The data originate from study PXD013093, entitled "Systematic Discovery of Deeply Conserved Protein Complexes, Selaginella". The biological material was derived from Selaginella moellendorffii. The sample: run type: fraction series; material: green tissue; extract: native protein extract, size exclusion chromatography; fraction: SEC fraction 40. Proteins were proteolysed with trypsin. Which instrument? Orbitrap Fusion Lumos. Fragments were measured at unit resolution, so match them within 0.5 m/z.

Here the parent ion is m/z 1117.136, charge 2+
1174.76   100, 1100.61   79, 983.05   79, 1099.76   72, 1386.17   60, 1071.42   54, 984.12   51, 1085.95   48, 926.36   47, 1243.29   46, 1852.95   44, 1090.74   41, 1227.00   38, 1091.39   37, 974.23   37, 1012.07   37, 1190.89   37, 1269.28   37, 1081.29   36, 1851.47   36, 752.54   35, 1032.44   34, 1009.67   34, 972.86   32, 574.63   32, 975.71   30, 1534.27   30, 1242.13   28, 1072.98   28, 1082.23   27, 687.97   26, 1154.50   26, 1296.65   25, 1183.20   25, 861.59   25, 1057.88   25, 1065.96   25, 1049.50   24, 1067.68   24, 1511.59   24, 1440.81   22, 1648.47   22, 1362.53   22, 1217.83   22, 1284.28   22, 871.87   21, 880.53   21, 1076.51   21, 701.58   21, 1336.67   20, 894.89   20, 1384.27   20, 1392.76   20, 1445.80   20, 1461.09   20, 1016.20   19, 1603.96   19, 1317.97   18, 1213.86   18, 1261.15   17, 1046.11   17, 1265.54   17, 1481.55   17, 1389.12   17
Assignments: [(574.63, "y5"), (701.58, "b8"), (871.87, "y8"), (926.36, "y19(2+)"), (972.86, "y9"), (1032.44, "y21(2+)"), (1049.50, "b12"), (1242.13, "y12"), (1386.17, "y14"), (1851.47, "y19")]
Hits:
1) VAVIGGGFM(ox)GSGIVTALILSNIK (firm, 99%)
Molecular formula: C101H173N25O29S | Monoisotopic mass: 2232.2552 Da | Explained intensity: 16% | Bond coverage: 9 of 22 | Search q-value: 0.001 | Observed mass: 2232.257 Da